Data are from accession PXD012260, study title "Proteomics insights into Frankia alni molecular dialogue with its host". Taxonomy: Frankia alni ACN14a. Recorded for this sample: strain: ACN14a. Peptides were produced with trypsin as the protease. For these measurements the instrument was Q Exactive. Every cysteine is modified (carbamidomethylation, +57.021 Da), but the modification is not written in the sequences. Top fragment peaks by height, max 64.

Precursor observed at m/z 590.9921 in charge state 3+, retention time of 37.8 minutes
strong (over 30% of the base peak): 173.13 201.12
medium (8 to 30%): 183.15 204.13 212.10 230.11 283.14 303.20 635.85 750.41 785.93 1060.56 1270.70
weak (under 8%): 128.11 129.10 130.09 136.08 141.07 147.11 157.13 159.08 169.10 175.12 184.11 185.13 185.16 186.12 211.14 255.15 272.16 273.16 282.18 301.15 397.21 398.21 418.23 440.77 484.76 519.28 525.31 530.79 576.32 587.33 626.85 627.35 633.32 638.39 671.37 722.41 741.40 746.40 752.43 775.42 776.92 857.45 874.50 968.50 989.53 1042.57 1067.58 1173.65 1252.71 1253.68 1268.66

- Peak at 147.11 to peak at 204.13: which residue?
  Observed 57.02, residue mass 57.02, matched to glycine (G).

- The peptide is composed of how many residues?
  It has 18 residues.

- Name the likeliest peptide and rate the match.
  SLAGTAPIADKLNTDVGK (0.99)

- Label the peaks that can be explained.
  147.11,y1
204.13,y2
303.20,y3
418.23,y4
519.28,y5
633.32,y6
746.40,y7
874.50,y8
989.53,y9
1060.56,y10
530.79,y10++
1173.65,y11
587.33,y11++
1270.70,y12
635.85,y12++
671.37,y13++
750.41,y15++
785.93,y16++
201.12,b2
272.16,b3
626.85,b13++
129.10,y1-H2O
130.09,y1-NH3
186.12,y2-H2O
1253.68,y12-NH3
741.40,y15-H2O++
776.92,y16-H2O++
775.42,b16-H2O++
173.13,a2
141.07,int GT-H2O
157.13,int LA-CO
159.08,int GT
169.10,int AP
183.15,int PI-CO
185.13,int LA
211.14,int PI
212.10,int AGT-H2O
230.11,int AGT
282.18,int API
301.15,int AGTA
397.21,int PIAD
525.31,int PIADK
627.35,b13++ isotope

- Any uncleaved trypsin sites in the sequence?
  The enzyme failed to cut after K11, giving a count of 1.

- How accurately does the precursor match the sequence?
  Against the calculated m/z of 590.9914, the error is +1.2 ppm.